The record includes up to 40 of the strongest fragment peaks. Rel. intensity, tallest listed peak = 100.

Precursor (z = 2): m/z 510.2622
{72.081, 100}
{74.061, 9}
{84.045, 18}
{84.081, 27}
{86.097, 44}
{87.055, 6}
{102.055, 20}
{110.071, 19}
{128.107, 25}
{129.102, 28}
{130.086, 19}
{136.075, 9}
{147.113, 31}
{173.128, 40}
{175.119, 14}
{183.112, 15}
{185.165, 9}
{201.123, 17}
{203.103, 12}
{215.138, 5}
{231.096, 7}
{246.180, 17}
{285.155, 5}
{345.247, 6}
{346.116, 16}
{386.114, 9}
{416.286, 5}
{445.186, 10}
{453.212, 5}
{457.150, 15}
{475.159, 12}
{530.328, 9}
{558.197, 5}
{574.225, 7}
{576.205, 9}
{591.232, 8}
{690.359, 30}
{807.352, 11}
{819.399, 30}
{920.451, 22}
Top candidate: VTEC(cam)NAVVK - confident
Modified residues: carbamidomethylation on C4
Formula: C42H74N12O15S
Error: -1.8 ppm
Share of listed intensity explained: 73%
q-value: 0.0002
Species: Mytilus edulis
Neutral mass: 1018.510 Da
Peak annotations: y1 147.113, y2 246.180, y3 345.247, y4 416.286, y5 530.328, y6 690.359, y7 819.399, y8 920.451, b2 201.123, y1-18 129.102, y1-17 130.086, b2-18 183.112, a2 173.128, internal TE-28 203.103, internal TE 231.096, internal NAV 285.155, internal C(cam)NA 346.116, internal C(cam)NAV 445.186, internal EC(cam)NA 475.159, immonium V 72.081, immonium T 74.061, immonium E-18 84.045, immonium K-17 84.081, immonium N 87.055, immonium E 102.055

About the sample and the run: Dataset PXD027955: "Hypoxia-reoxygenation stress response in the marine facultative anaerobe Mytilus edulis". The material is from Mytilus edulis. The sample: material: digestive gland mitochondria; extract: phosphoprotein enrichment; treatment: hypoxia-reoxygenation (10 min anoxia, 15 min reoxygenation). Protein digestion was performed with trypsin. Data were collected on Q Exactive.